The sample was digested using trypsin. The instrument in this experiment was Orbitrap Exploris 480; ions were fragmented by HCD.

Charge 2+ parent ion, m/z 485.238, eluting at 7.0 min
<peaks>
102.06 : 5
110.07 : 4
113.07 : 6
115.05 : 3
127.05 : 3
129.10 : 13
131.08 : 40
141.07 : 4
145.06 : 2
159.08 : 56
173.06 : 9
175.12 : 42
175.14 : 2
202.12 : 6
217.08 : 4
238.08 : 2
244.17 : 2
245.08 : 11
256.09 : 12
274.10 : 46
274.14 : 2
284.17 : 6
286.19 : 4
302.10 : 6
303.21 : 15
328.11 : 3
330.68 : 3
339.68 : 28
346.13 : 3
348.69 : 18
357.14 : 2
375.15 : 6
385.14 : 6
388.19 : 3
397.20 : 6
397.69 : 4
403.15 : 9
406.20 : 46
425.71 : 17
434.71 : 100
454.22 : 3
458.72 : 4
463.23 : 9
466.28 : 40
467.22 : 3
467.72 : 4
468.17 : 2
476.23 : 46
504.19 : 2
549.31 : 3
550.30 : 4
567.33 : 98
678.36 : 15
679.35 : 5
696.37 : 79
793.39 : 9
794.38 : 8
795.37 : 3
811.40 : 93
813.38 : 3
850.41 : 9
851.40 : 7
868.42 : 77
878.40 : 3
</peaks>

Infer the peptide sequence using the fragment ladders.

For precursor m/z 485.238 and charge 2+: neutral mass 968.461 Da.

y series, reading in from the C-terminus, initial value water plus a proton (19.018):
y1 175.12: +156.10 = R
y2 303.21: +128.09 = K
y3 466.28: +163.07 = Y
y4 567.33: +101.05 = T
y5 696.37: +129.04 = E
y6 811.40: +115.03 = D
y7 868.42: +57.02 = G
Whole peptide (MH+) minus the last y ion: 101.05 = T

With a proton (1.007) as the starting point, the b ladder from the N-terminus reads:
b2 159.08: +158.07 = a gap that may be A + S, or G + T (this step gives no order)
b3 274.10: +115.02 = D
b4 403.15: +129.05 = E
b5 504.19: +101.04 = T
Last b ion to MH+ minus water: 447.27 = a stretch that the mass alone does not identify

The match is the peptide TGDETYKR. Its calculated mass is 968.456 Da.

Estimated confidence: secure
What each peak is: 102.06 = imm. E; 131.08 = a2; 141.07 = b2-H2O; 145.06 = int GD-CO; 159.08 = b2; 173.06 = int GD; 175.12 = y1; 217.08 = int DE-CO; 245.08 = int DE; 256.09 = b3-H2O; 274.10 = b3; 284.17 = y4^2; 286.19 = y2-NH3; 302.10 = int GDE; 303.21 = y2; 328.11 = int DET-H2O; 339.68 = y5-H2O^2; 346.13 = int DET; 348.69 = y5^2; 375.15 = a4; 385.14 = b4-H2O; 397.20 = y6-H2O^2; 397.69 = y6-NH3^2; 403.15 = b4; 406.20 = y6^2; 425.71 = y7-H2O^2; 434.71 = y7^2; 466.28 = y3; 476.23 = precursor-H2O^2; 504.19 = b5; 550.30 = y4-NH3; 567.33 = y4; 678.36 = y5-H2O; 696.37 = y5; 793.39 = y6-H2O; 794.38 = y6-NH3; 811.40 = y6; 850.41 = y7-H2O; 851.40 = y7-NH3; 868.42 = y7